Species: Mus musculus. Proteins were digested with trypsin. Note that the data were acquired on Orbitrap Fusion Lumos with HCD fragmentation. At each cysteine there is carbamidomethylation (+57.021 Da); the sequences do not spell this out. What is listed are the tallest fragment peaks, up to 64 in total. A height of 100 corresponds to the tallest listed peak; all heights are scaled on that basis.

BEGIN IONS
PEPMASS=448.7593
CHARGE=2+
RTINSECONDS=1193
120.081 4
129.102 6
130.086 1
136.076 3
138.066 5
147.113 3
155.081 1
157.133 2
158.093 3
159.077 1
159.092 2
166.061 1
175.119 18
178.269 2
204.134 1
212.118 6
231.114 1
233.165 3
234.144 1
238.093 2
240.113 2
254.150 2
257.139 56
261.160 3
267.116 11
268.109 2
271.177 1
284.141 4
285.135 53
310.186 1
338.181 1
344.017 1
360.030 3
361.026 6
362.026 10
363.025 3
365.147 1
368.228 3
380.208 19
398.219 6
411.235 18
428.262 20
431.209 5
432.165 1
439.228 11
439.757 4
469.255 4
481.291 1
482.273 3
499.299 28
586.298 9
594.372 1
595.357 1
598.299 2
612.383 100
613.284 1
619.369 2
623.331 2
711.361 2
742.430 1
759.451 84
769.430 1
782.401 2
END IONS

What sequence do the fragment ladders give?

With m/z 448.7593 and charge 2+, the precursor has a neutral mass of 895.504 Da.

y ladder (C-terminus first), start = water + proton (19.018):
y1 175.119: +156.101 = R
y? 428.262: +253.143 = a gap that may be P + R (this step gives no order)
y? 499.299: +71.037 = A
y? 612.383: +113.084 = L/I
y? 759.451: +147.068 = F
From the final y ion to the full peptide (MH+): 137.06 = H

Reading the b ions from the N-terminus, with a proton (1.007) as the start:
b2 285.135: +284.128 = a gap that may be F + H (this step gives no order)
b3 398.219: +113.084 = L/I
b4 469.255: +71.036 = A
b6 623.331: +154.076 = a gap that may be G + P (this step gives no order)
From the final b ion to the full peptide (MH+, water subtracted): 255.17 = a gap that may be R + V (this step gives no order)

Joining the ladders at b 623.331 and y 175.119: 99.07 = V

So far the sequence reads HFLA{154.076}VR, with masses in place of the unread parts. L stands for leucine or isoleucine, which have the same mass.

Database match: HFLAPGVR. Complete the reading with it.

Gap 154.076 -> PG (154.074)
Calculated mass 895.503 Da; observed 895.504 Da.

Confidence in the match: 0.99
Ions assigned:
  175.119 y1
  428.262 y4
  499.299 y5
  612.383 y6
  759.451 y7
  285.135 b2
  398.219 b3
  469.255 b4
  623.331 b6
  158.093 y1-NH3
  411.235 y4-NH3
  482.273 y5-NH3
  595.357 y6-NH3
  742.430 y7-NH3
  380.208 b3-H2O
  257.139 a2
  439.757 parent-H2O++
  155.081 int PG
  233.165 int FL-CO
  254.150 int PGV
  261.160 int FL
  120.081 imm. F